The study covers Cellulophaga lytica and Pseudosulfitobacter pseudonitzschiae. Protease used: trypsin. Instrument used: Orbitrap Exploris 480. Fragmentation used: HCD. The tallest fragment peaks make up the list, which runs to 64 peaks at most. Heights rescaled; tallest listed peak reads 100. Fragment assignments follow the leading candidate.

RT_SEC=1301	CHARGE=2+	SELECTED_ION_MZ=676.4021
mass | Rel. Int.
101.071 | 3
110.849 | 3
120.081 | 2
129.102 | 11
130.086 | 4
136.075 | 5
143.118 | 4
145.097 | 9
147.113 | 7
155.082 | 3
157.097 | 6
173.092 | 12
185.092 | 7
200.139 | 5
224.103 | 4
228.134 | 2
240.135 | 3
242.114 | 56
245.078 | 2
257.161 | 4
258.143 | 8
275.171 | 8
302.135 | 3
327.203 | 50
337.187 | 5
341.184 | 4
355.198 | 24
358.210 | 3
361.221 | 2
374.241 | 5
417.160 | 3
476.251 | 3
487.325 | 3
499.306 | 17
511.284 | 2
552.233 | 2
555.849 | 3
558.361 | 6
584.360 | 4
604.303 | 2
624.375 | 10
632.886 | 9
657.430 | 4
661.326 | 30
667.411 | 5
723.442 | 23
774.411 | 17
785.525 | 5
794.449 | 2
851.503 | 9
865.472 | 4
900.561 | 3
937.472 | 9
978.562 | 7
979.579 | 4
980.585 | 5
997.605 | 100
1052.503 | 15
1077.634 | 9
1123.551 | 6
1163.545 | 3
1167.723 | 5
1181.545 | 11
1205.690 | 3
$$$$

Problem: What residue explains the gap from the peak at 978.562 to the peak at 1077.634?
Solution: Between the peaks lies a gap of 99.072, matching valine (V), for which the residue mass is 99.068.

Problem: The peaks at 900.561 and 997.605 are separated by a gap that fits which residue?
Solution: With a residue mass of 97.053, proline (P) matches the gap of 97.044.

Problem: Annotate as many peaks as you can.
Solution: y(1) at 147.113 | y(2) at 275.171 | y(3) at 374.241 | y(4) at 487.325 | y(5) at 558.361 | y(6) at 657.430 | y(7) at 785.525 | y(8) at 900.561 | y(9) at 997.605 | y(9)(2+) at 499.306 | y(10)(2+) at 555.849 | y(11)(2+) at 584.360 | y(12)(2+) at 632.886 | b(2) at 185.092 | b(3) at 242.114 | b(4) at 355.198 | b(8) at 794.449 | b(9) at 865.472 | b(10) at 978.562 | b(11) at 1077.634 | b(12) at 1205.690 | y(1)-H2O at 129.102 | y(1)-NH3 at 130.086 | y(2)-H2O at 257.161 | y(2)-NH3 at 258.143 | y(9)-NH3 at 980.585 | y(12)-NH3(2+) at 624.375 | b(3)-H2O at 224.103 | b(4)-H2O at 337.187 | a(2) at 157.097 | a(4) at 327.203 | int PG at 155.082 | int VQ-CO at 200.139 | int VQ at 228.134 | int PDK at 341.184 | immonium Q at 101.071

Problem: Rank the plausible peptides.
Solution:
  SPGIPDKVALVQK, probability 99%
Likely co-fragmented peptide: TAEDYLGQDVSR/2 at m/z 677.32, with b(2) at 173.092 | b(3) at 302.135 | y(3) at 361.221 | b(4) at 417.160 | y(4) at 476.251 | y(5) at 604.303 | y(6) at 661.326 | y(7) at 774.411 | y(8) at 937.472 | y(9) at 1052.503 | y(10) at 1181.545